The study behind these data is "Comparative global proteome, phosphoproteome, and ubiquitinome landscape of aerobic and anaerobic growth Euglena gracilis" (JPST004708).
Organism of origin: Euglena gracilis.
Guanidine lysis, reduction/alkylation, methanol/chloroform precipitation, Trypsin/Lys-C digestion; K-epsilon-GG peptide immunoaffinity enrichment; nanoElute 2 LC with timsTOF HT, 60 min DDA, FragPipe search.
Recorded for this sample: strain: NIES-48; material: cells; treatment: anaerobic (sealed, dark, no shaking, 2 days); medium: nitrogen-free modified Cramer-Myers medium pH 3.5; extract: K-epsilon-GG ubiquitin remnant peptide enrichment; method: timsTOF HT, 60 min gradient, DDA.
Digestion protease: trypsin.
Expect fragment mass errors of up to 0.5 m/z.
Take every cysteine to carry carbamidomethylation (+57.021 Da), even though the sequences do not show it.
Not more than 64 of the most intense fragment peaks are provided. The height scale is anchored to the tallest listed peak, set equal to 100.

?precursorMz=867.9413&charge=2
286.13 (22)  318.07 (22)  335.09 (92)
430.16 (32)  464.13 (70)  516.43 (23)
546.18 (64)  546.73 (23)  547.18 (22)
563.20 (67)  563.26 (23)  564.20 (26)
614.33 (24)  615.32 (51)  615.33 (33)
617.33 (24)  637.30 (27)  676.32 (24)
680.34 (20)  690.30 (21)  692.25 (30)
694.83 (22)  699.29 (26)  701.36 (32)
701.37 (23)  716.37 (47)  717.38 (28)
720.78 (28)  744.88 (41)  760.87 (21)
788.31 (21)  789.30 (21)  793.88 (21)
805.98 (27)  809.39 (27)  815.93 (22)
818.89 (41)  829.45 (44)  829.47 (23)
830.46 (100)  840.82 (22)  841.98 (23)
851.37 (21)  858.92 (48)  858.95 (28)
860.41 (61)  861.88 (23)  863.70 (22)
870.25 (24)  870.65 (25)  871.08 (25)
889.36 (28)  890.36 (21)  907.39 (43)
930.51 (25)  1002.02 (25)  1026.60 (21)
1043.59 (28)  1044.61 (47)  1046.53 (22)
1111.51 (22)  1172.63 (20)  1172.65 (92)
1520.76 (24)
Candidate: TLTGK[+114.0429]TITLEVESND (99%)
Mods: a diglycine remnant of ubiquitin on K5
Precursor mass error: -0.2 ppm
Explained intensity: 43%
Protein: Ubiquitin-ribosomal protein eL40 fusion protein (A0A7L5NVQ0)
Location: 7-21
Neutral mass: 1733.868 Da
Peptide ends: one end was not made by the enzyme
Order not fixed by the main ion series: T1-L2, T3-K5, S13-D15
Assignments: 318.07 is y(3)-NH3, 335.09 is y(3), 464.13 is y(4), 546.18 is y(5)-NH3, 563.20 is y(5), 615.32 is b(5), 692.25 is y(6), 699.29 is b(6)-NH3, 701.36 is b(12)++ or y(12)-H2O++, 716.37 is b(6), 717.38 is b(6) iso1, 760.87 is y(13)++, 788.31 is y(7)-NH3, 829.45 is b(7), 858.92 is precursor-H2O++, 889.36 is y(8)-NH3, 890.36 is y(8)-NH3 iso1, 930.51 is b(8), 1026.60 is b(9)-NH3, 1043.59 is b(9), 1172.65 is b(10), 1520.76 is y(13)